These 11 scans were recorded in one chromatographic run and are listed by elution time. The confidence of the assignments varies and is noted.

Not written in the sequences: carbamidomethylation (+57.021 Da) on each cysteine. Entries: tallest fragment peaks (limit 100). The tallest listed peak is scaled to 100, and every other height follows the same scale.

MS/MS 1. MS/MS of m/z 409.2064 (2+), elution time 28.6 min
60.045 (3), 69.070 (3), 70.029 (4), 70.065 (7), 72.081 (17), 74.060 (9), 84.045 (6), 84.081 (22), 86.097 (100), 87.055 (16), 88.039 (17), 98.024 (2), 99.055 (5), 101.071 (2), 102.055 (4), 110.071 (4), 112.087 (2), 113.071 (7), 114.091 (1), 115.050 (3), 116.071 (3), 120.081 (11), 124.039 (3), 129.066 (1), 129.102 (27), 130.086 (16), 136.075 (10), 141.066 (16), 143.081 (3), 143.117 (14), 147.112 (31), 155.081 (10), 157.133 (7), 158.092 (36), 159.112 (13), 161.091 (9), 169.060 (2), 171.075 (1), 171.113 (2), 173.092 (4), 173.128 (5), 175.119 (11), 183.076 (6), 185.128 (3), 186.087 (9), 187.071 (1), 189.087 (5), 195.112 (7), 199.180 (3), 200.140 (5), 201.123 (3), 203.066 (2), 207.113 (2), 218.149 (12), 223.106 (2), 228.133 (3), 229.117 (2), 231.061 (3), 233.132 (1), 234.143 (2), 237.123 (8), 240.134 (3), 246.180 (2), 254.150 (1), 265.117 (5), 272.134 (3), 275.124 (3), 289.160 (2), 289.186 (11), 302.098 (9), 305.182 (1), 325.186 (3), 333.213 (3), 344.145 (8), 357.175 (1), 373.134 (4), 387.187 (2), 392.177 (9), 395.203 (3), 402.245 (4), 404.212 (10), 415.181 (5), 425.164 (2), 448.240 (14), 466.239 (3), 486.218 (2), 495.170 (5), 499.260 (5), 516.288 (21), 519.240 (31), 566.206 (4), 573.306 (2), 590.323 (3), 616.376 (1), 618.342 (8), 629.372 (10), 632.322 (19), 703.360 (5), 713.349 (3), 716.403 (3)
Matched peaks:
147.112,y(1) +K
218.149,y(2) +A
289.186,y(3) +A
404.212,y(4) +D
519.240,y(5) +D
632.322,y(6) +L
703.360,y(7) +A
186.087,b(2) +NA
129.102,y(1)-H2O
130.086,y(1)-NH3
200.140,y(2)-H2O
201.123,y(2)-NH3
387.187,y(4)-NH3
169.060,b(2)-NH3
87.055,a(1)
158.092,a(2)
302.098,internal-DDA
344.145,internal-LDD
373.134,internal-DDAA
415.181,internal-ALDD
84.081,immonium K-NH3
86.097,immonium L/I
88.039,immonium D
Candidate sequences:
#1 NALDDAAK: 99%
Modifications: none
Chemical formula: C33H56N10O14
Share of listed intensity explained: 51%

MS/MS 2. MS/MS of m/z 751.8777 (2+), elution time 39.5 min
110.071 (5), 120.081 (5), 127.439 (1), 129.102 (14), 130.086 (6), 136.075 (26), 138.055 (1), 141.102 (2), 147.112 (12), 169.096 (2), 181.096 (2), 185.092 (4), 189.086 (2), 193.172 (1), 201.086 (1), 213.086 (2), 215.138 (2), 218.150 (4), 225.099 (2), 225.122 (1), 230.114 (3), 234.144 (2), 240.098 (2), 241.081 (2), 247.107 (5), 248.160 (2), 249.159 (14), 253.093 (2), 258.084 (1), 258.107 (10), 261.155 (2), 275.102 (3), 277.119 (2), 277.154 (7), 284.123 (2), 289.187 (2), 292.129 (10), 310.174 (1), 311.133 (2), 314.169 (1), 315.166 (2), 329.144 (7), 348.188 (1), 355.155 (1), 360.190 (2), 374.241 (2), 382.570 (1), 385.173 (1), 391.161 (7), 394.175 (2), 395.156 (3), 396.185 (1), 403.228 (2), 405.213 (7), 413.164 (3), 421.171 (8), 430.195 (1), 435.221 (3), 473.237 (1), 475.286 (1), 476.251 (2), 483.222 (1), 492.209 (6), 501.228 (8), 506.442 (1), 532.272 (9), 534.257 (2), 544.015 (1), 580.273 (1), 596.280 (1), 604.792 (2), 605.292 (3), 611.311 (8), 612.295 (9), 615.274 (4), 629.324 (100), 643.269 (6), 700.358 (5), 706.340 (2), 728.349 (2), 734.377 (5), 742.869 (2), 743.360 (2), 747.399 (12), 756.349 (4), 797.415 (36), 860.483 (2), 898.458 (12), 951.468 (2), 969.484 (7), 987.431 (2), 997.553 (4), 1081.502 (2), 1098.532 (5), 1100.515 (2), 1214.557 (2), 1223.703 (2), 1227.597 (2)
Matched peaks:
147.112,y(1) +K
234.144,y(2) +S
348.188,y(3) +N
435.221,y(4) +S
532.272,y(5) +P
629.324,y(6) +P
700.358,y(7) +A
797.415,y(8) +P
898.458,y(9) +T
1098.532,y(11) +EA
277.154,b(2) +IY
405.213,b(3) +Q
534.257,b(4) +E
605.292,b(5) +A
706.340,b(6) +T
129.102,y(1)-H2O
130.086,y(1)-NH3
611.311,y(6)-H2O
612.295,y(6)-NH3
476.251,y(10)-H2O++
1081.502,y(11)-NH3
604.792,y(12)-H2O++
249.159,a(2)
742.869,parent-H2O++
743.360,parent-NH3++
141.102,internal-PA-CO
169.096,internal-PA
185.092,internal-PS
201.086,internal-EA
230.114,internal-QE-CO
240.098,internal-QE-H2O
258.107,internal-QE
292.129,internal-YQ
311.133,internal-QEA-H2O
329.144,internal-QEA
396.185,internal-PPSN
421.171,internal-YQE
430.195,internal-QEAT
483.222,internal-PPSNS
492.209,internal-YQEA
136.075,immonium Y
Candidate sequences:
#1 IYQEATPAPPSNSK: 99%
Modifications: none
Chemical formula: C66H103N17O23
Share of listed intensity explained: 70%

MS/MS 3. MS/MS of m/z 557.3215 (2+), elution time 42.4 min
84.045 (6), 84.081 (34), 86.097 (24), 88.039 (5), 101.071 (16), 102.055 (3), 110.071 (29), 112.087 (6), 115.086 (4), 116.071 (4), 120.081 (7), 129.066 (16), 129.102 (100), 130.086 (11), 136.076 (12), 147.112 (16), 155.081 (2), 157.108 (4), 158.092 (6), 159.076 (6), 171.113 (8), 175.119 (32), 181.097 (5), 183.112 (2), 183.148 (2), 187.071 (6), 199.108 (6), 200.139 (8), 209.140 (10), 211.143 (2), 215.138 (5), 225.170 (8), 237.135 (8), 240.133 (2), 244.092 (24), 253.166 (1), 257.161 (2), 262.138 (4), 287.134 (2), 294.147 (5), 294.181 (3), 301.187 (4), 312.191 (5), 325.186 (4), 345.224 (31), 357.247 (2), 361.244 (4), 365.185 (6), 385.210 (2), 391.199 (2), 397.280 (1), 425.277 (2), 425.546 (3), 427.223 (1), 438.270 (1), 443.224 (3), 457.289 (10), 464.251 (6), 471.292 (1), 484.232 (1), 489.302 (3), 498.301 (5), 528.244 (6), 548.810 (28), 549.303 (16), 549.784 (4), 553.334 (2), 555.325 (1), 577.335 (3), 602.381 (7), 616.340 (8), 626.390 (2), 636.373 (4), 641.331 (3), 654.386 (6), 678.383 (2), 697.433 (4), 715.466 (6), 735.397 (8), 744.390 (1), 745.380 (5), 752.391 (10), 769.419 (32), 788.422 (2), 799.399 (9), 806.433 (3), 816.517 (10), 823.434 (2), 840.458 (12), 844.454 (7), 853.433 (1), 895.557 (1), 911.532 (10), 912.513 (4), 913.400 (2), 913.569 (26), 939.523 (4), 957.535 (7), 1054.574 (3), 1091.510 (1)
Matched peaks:
175.119,y(1) +R
345.224,y(3) +AV
616.340,y(6) +GVD
745.380,y(7) +E
844.454,y(8) +V
957.535,y(9) +L
498.301,b(4)
555.325,b(5) +G
654.386,b(6) +V
769.419,b(7) +D
385.210,b(7)++
840.458,b(8) +A
939.523,b(9) +V
157.108,y(1)-H2O
158.092,y(1)-NH3
257.161,y(2)-NH3
443.224,y(4)-NH3
253.166,b(2)-NH3
636.373,b(6)-H2O
752.391,b(7)-NH3
823.434,b(8)-NH3
911.532,a(9)
548.810,parent-NH3++
84.045,immonium E-H2O
86.097,immonium L/I
88.039,immonium D
102.055,immonium E
112.087,immonium R-NH3
Candidate sequences:
#1 RLVEGVDAVR: 99%
Modifications: none
Chemical formula: C47H84N16O15
Share of listed intensity explained: 33%
Probably co-isolated: AKPTLLQTIK (2+, m/z 556.86): y(1) 147.112, b(2) 200.139, y(3) 361.244, y(4) 489.302, y(5) 602.381, y(6) 715.466, y(7) 816.517, y(8) 913.569

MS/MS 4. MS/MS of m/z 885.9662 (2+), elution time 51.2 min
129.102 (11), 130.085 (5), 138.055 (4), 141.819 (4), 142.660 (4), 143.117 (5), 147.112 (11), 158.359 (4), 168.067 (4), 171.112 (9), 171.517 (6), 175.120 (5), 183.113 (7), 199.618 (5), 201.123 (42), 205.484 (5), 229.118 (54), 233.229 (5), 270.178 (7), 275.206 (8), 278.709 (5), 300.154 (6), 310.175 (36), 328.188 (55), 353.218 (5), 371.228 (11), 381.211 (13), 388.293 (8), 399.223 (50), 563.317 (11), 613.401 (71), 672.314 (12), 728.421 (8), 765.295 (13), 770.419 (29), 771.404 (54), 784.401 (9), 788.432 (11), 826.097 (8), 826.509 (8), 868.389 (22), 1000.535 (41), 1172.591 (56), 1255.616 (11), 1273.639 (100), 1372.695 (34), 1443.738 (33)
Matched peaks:
147.112,y(1) +K
275.206,y(2) +K
388.293,y(3) +L
613.401,y(6) +GPA
728.421,y(7) +D
1000.535,y(10) +GTN
1172.591,y(12) +GD
1273.639,y(13) +T
1372.695,y(14) +V
1443.738,y(15) +A
229.118,b(2) +EV
328.188,b(3) +V
399.223,b(4) +A
129.102,y(1)-H2O
130.085,y(1)-NH3
1255.616,y(13)-H2O
310.175,b(3)-H2O
381.211,b(4)-H2O
201.123,a(2)
371.228,a(4)
143.117,internal-VA-CO
171.112,internal-VA
270.178,internal-VVA
Candidate sequences:
#1 EVVAVTGDGTNDGPALKK: 99%
Modifications: none
Chemical formula: C75H127N21O28
Share of listed intensity explained: 73%

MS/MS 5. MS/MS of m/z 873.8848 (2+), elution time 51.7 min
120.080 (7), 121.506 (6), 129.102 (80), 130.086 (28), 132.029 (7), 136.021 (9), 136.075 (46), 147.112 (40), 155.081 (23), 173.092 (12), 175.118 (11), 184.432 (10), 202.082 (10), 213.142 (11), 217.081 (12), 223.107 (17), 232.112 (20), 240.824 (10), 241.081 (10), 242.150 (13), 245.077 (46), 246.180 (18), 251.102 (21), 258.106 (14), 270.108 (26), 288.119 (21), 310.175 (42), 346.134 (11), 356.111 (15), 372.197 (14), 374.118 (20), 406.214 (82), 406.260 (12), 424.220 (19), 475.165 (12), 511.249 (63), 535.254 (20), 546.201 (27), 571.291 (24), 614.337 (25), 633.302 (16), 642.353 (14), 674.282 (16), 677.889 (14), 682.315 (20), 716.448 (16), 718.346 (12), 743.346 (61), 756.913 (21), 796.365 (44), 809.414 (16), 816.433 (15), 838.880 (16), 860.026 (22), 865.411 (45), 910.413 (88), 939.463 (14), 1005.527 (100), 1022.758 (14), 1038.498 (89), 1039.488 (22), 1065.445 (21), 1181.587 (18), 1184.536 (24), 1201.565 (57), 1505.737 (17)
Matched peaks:
147.112,y(1) +K
246.180,y(2) +V
406.214,y(3) +C
535.254,y(4) +E
682.315,y(5) +F
796.365,y(6) +N
910.413,y(7) +N
1038.498,y(8) +K
1201.565,y(9) +Y
173.092,b(2) +AT
288.119,b(3) +D
546.201,b(5) +EE
1065.445,b(9)
129.102,y(1)-H2O
130.086,y(1)-NH3
511.249,y(8)-NH3++
1184.536,y(9)-NH3
155.081,b(2)-H2O
270.108,b(3)-H2O
217.081,internal-TD
245.077,internal-DE
374.118,internal-DEE
475.165,internal-TDEE
120.080,immonium F
136.075,immonium Y
Candidate sequences:
#1 ATDEEYKNNFECVK: 99%
Modifications: only the fixed ones
Chemical formula: C74H111N19O28S
Share of listed intensity explained: 54%

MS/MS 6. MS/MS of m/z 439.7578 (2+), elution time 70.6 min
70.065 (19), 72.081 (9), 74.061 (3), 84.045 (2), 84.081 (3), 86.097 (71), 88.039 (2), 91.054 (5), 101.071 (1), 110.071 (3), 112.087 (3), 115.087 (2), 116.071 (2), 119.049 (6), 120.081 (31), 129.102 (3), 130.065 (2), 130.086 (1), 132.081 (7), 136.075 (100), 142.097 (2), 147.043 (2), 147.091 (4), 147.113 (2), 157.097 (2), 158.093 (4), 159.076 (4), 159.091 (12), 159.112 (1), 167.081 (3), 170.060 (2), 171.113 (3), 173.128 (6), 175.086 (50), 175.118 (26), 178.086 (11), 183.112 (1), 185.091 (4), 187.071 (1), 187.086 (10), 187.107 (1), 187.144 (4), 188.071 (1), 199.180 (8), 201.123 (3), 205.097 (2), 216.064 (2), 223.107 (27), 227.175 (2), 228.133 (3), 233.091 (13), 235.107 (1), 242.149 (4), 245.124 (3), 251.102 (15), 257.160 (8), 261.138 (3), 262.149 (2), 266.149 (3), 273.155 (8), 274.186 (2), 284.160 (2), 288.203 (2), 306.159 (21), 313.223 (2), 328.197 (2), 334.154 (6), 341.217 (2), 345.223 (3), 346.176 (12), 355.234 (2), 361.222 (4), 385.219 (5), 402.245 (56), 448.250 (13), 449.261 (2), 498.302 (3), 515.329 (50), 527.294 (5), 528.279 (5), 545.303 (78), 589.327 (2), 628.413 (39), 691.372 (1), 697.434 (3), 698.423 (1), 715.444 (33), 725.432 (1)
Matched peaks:
175.118,y(1) +R
274.186,y(2) +V
345.223,y(3) +A
402.245,y(4) +G
515.329,y(5) +L
628.413,y(6) +L
715.444,y(7) +S
251.102,b(2) +YS
158.093,y(1)-NH3
257.160,y(2)-NH3
328.197,y(3)-NH3
385.219,y(4)-NH3
498.302,y(5)-NH3
697.434,y(7)-H2O
698.423,y(7)-NH3
233.091,b(2)-H2O
346.176,b(3)-H2O
223.107,a(2)
171.113,internal-LG
173.128,internal-SL-CO
183.112,internal-SL-H2O
199.180,internal-LL-CO
201.123,internal-SL
227.175,internal-LL
228.133,internal-GAV
242.149,internal-LGA
341.217,internal-LGAV
355.234,internal-LLGA
72.081,immonium V
86.097,immonium L/I
112.087,immonium R-NH3
136.075,immonium Y
Candidate sequences:
#1 YSLLGAVR: 99%
Modifications: none
Chemical formula: C40H67N11O11
Share of listed intensity explained: 58%

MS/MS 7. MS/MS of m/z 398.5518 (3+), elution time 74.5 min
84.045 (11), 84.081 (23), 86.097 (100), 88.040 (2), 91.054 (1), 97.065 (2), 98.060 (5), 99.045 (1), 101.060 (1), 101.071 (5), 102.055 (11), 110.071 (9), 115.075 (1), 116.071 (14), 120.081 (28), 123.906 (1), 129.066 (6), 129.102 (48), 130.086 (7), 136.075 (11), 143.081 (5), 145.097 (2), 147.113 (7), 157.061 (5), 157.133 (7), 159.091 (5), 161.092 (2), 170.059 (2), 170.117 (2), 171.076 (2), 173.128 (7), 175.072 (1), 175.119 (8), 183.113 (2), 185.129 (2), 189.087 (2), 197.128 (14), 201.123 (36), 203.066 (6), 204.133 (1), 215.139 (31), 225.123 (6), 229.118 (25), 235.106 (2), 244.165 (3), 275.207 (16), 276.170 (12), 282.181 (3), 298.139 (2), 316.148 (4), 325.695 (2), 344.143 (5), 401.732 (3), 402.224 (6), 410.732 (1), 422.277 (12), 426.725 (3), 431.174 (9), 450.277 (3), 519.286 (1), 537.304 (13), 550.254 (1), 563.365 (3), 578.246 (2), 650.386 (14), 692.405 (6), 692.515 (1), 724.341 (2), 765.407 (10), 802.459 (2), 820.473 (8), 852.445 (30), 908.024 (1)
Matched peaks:
147.113,y(1) +K
275.207,y(2) +K
422.277,y(3) +F
537.304,y(4) +D
650.386,y(5) +L
325.695,y(5)++
765.407,y(6) +D
852.445,y(7) +S
426.725,y(7)++
229.118,b(2) +VE
129.102,y(1)-H2O
130.086,y(1)-NH3
519.286,y(4)-H2O
201.123,a(2)
175.072,internal-SD-CO
203.066,internal-SD
276.170,internal-FK
298.139,internal-ISD-H2O
316.148,internal-ISD
344.143,internal-DLD
431.174,internal-SDLD
84.045,immonium E-H2O
84.081,immonium K-NH3
86.097,immonium L/I
88.040,immonium D
102.055,immonium E
120.081,immonium F
Candidate sequences:
#1 VEISDLDFKK: 99%
Modifications: none
Chemical formula: C54H88N12O18
Share of listed intensity explained: 68%

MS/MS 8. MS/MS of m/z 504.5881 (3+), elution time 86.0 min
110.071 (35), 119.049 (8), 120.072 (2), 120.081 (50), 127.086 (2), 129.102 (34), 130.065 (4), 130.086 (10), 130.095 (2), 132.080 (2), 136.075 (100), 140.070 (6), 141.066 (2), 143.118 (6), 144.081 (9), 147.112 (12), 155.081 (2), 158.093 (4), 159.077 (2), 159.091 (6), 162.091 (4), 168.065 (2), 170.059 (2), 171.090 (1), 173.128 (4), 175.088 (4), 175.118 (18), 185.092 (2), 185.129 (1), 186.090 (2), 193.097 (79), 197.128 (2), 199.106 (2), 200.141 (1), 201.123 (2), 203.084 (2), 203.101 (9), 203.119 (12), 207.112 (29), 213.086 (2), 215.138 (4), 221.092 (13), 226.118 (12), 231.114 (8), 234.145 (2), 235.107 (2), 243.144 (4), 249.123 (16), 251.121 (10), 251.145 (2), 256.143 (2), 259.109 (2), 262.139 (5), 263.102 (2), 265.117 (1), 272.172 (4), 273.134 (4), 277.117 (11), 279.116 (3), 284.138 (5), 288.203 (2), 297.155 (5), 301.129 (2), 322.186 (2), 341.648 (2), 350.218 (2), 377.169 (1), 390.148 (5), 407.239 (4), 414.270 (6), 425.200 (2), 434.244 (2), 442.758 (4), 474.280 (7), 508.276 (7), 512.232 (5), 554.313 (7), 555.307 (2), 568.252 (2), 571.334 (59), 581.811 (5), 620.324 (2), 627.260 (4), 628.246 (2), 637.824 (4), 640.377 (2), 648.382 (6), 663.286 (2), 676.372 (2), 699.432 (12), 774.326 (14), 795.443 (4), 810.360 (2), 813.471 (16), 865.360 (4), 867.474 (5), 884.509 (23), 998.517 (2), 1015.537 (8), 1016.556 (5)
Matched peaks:
175.118,y(1) +R
288.203,y(2) +L
474.280,y(3) +W
571.334,y(4) +P
699.432,y(5) +K
350.218,y(5)++
813.471,y(6) +N
407.239,y(6)++
884.509,y(7) +A
442.758,y(7)++
508.276,y(8)++ +M
581.811,y(9)++ +F
221.092,b(2) +GY
628.246,b(5) +EFM
158.093,y(1)-NH3
554.313,y(4)-NH3
867.474,y(7)-NH3
434.244,y(7)-NH3++
998.517,y(8)-NH3
637.824,y(10)-NH3++
193.097,a(2)
175.088,internal-MA-CO
203.084,internal-MA
243.144,internal-NK
249.123,internal-EF-CO
251.121,internal-FM-CO
256.143,internal-PW-CO
259.109,internal-EF-H2O
277.117,internal-EF
279.116,internal-FM
284.138,internal-PW
120.081,immonium F
136.075,immonium Y
159.091,immonium W
Candidate sequences:
#1 GYEFMANKPWLR: 99%
Modifications: none
Chemical formula: C71H102N18O17S
Share of listed intensity explained: 59%

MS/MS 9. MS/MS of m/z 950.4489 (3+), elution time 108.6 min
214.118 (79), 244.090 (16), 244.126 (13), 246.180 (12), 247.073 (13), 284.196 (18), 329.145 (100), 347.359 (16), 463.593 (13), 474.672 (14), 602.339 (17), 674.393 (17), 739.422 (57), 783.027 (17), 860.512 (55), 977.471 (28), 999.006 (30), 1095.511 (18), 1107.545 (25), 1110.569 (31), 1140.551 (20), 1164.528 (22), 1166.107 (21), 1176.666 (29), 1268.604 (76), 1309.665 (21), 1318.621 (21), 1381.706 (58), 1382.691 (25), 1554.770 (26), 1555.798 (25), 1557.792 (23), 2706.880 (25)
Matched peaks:
246.180,y(2) +VK
602.339,y(5) +LQD
1176.666,y(10)
1557.792,y(13) +HDE
1095.511,y(18)++
1318.621,y(22)++
214.118,b(2) +NV
329.145,b(3) +D
Candidate sequences:
#1 NVDMLSEM(ox)IQDHDEPILNHLQDVK: 70%
#2 NVDM(ox)LSEMIQDHDEPILNHLQDVK: 20%

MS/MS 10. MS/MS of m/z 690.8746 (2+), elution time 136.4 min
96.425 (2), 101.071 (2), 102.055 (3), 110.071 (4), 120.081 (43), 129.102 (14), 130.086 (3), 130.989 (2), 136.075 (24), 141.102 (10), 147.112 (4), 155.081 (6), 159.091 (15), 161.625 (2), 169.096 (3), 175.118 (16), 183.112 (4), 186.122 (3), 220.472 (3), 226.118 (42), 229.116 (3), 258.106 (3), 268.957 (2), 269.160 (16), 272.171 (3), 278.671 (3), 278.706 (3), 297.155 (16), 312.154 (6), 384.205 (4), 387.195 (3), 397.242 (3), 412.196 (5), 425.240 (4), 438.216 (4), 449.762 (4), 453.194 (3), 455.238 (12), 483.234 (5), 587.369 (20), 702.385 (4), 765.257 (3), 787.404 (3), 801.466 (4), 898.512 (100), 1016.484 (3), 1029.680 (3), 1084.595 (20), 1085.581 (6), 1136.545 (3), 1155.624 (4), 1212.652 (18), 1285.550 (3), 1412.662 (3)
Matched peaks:
175.118,y(1) +R
587.369,y(4) +ILW
702.385,y(5) +D
801.466,y(6) +V
898.512,y(7) +P
449.762,y(7)++
1084.595,y(8) +W
1155.624,y(9) +A
1212.652,y(10) +G
169.096,b(2) +AP
226.118,b(3) +G
297.155,b(4) +A
483.234,b(5) +W
141.102,a(2)
269.160,a(4)
455.238,a(5)
155.081,internal-PG
229.116,internal-DI
312.154,internal-PVD
412.196,internal-PGAW
425.240,internal-PVDI
159.091,immonium W
Candidate sequences:
#1 APGAWPVDILWR: 99%
Modifications: none
Chemical formula: C67H97N17O15
Share of listed intensity explained: 66%

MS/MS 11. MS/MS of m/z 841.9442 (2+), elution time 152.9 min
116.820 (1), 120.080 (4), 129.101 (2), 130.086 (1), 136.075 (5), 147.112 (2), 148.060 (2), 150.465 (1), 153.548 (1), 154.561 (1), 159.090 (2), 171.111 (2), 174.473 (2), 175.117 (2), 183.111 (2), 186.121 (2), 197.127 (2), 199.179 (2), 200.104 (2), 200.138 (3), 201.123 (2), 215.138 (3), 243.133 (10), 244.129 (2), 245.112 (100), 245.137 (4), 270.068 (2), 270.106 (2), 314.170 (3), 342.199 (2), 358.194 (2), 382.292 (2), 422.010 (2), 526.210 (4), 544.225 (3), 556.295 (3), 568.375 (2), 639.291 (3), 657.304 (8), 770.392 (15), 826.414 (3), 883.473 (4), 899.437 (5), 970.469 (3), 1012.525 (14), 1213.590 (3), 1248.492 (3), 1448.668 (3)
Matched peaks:
148.060,y(1) +E
245.112,y(2) +P
358.194,y(3) +L
243.133,b(2) +IE
544.225,b(5) +GED
657.304,b(6) +L
770.392,b(7) +L
883.473,b(8) +L
1012.525,b(9) +E
526.210,b(5)-H2O
639.291,b(6)-H2O
215.138,a(2)
314.170,internal-IEA
342.199,internal-DLL
Candidate sequences:
#1 IEGEDLLLEIEALPE: 99%
Modifications: none
Chemical formula: C75H123N15O28
Share of listed intensity explained: 69%

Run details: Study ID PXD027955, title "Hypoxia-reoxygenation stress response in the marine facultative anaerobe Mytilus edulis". Species: Mytilus edulis. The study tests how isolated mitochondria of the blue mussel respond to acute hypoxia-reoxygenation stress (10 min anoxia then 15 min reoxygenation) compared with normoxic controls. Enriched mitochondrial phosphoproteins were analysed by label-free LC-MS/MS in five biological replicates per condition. The digest was prepared with trypsin. Mass spectrometer: Q Exactive.